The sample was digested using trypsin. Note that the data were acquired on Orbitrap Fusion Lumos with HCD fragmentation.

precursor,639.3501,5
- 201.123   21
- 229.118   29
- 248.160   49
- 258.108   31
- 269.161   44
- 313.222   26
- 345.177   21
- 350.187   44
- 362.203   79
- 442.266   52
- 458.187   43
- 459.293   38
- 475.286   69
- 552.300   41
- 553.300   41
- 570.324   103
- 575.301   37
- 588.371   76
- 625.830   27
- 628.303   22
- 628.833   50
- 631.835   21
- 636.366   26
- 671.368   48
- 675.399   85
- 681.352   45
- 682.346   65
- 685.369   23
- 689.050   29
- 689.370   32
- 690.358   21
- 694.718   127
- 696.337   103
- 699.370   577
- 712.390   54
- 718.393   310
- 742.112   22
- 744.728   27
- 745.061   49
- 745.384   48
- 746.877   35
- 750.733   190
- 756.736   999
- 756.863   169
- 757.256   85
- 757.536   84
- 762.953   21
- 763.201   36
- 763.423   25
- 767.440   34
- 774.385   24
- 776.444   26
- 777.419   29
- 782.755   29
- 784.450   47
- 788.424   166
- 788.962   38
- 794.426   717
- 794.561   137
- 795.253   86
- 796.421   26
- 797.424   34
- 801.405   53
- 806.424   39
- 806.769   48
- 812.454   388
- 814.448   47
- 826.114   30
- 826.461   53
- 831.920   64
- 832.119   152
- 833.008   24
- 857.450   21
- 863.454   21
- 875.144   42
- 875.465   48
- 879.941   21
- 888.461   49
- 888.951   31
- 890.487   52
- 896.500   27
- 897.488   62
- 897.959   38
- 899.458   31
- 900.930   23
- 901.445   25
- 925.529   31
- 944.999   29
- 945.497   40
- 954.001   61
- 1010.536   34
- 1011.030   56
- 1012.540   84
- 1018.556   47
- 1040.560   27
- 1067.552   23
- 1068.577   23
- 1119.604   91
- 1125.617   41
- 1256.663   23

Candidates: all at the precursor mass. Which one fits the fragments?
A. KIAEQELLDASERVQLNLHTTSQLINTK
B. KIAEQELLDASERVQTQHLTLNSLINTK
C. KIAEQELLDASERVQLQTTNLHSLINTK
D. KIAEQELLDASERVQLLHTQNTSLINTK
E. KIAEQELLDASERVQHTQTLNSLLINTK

D, i.e. KIAEQELLDASERVQLLHTQNTSLINTK. b and y ions that find a matching peak: 20 for A, 19 for B, 20 for C, 27 for D and 18 for E.

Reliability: 99%
Peak identities: 248.160 (y(2)), 362.203 (y(3)), 475.286 (y(4)), 588.371 (y(5)), 675.399 (y(6)), 776.444 (y(7)), 890.487 (y(8)), 1018.556 (y(9)), 1119.604 (y(10)), 1256.663 (y(11)), 628.833 (y(11)++), 685.369 (y(12)++), 694.718 (y(18)+++), 718.393 (y(19)+++), 756.736 (y(20)+++), 794.426 (y(21)+++), 832.119 (y(22)+++), 875.144 (y(23)+++), 313.222 (b(3)), 442.266 (b(4)), 570.324 (b(5)), 699.370 (b(6)), 350.187 (b(6)++), 812.454 (b(7)), 925.529 (b(8)), 1040.560 (b(9)), 806.424 (b(21)+++), 345.177 (y(3)-NH3), 797.424 (y(14)-NH3++), 1068.577 (y(19)-NH3++), 1125.617 (y(20)-H2O++), 553.300 (b(5)-NH3), 681.352 (b(6)-H2O), 682.346 (b(6)-NH3), 671.368 (a(6)), 784.450 (a(7)), 201.123 (int SL), 229.118 (int LD), 258.108 (int EQ), 458.187 (int AEQE)